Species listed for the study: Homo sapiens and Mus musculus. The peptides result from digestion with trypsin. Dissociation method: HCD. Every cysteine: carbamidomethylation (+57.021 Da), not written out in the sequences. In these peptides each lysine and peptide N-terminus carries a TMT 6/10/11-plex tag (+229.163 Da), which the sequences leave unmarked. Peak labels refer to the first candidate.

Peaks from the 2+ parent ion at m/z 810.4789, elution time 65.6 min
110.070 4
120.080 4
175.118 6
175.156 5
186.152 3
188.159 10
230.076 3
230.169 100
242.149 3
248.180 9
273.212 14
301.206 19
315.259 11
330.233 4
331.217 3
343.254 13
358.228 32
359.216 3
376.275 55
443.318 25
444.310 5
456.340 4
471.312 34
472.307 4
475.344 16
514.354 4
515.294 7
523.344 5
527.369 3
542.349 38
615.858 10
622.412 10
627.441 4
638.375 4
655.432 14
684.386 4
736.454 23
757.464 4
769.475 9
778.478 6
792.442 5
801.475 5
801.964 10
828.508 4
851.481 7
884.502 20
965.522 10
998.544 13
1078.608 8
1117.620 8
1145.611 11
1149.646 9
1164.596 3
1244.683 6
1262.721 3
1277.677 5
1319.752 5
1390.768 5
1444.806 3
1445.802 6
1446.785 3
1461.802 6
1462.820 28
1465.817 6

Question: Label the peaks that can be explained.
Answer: 376.275: y1 +K | 475.344: y2 +V | 622.412: y3 +F | 736.454: y4 +N | 851.481: y5 +D | 965.522: y6 +N | 1078.608: y7 +L | 1149.646: y8 +A | 1262.721: y9 +I | 1319.752: y10 +G | 301.206: b1 +A | 358.228: b2 +G | 471.312: b3 +I | 542.349: b4 +A | 655.432: b5 +L | 769.475: b6 +N | 884.502: b7 +D | 998.544: b8 +N | 1145.611: b9 +F | 1244.683: b10 +V | 273.212: a1 | 330.233: a2 | 443.318: a3 | 514.354: a4 | 627.441: a5 | 1117.620: a9 | 801.475: precursor-H2O++ | 801.964: precursor-NH3++ | 230.076: int ND | 242.149: int GIA | 120.080: immonium F | 230.169: tag ion

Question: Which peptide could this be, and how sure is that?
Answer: AGIALNDNFVK
P(correct): 0.99

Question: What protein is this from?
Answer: Glyceraldehyde-3-phosphate dehydrogenase, testis-specific (GAPDHS, O14556, Homo sapiens), residues 371 to 381 (not unique: other genes encoding it, 5).